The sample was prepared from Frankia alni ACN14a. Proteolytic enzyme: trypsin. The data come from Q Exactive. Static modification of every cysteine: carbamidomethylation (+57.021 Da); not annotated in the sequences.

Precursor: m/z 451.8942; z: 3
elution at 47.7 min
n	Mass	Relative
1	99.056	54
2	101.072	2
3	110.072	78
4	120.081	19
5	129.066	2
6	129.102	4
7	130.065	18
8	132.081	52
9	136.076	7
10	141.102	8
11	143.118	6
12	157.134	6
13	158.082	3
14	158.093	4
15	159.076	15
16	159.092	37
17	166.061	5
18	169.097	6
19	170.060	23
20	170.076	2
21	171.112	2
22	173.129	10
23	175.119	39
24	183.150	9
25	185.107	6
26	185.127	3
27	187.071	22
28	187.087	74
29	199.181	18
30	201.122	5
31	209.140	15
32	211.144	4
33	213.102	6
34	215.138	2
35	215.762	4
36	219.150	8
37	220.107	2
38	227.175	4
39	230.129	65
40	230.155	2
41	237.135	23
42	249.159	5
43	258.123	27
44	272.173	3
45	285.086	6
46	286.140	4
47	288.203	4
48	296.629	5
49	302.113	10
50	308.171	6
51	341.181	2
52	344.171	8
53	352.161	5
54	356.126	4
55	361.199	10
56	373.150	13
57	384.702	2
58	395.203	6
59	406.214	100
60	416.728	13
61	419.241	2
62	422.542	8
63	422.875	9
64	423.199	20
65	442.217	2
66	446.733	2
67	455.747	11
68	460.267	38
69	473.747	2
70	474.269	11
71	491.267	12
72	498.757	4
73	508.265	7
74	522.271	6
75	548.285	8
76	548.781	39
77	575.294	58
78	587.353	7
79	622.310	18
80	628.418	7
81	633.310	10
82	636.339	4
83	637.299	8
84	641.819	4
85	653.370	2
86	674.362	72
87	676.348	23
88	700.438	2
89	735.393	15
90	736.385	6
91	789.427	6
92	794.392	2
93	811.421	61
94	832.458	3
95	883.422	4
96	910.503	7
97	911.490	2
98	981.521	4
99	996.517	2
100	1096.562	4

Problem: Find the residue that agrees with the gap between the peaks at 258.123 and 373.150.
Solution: A residue mass of 115.027, that of aspartate (D), matches the observed gap of 115.027.

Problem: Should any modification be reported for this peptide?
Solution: No reportable modification.

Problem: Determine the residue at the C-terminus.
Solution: That is arginine (R).

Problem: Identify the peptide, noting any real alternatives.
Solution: AWDAVHVDVWR
Estimated confidence: 99%

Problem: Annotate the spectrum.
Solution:
ion	m/z
imm(H)	110.07
int. AV-28	143.12
y1-17	158.09
int. DA-28	159.08
imm(W)	159.09
int. AV	171.11
y1	175.12
int. DA	187.07
int. VH-28	209.14
a2	230.13
int. VH	237.14
b2	258.12
int. DAV	286.14
int. WD	302.11
int. AVH	308.17
y2-17	344.17
int. HVD	352.16
y2	361.20
b3	373.15
y6(2+)	406.21
int. DAVH	423.20
y7(2+)	455.75
y3	460.27
y8(2+)	491.27
y9(2+)	548.78
y4	575.29
y10-17(2+)	633.31
y10(2+)	641.82
y5	674.36
y6-17	794.39
y6	811.42
y8	981.52
y9	1096.56

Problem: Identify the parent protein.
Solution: Mycothiol-dependent maleylpyruvate isomerase metal-binding domain-containing protein (FRAAL6831, Q0RAT6), residues 137 to 147.

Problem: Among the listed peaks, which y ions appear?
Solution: y1, y2, y3, y4, y5, y6, y7, y8, y9 and y10.

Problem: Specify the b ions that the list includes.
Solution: b2 and b3.

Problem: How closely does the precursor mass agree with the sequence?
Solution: Calculated m/z: 451.8948; error: -1.3 ppm.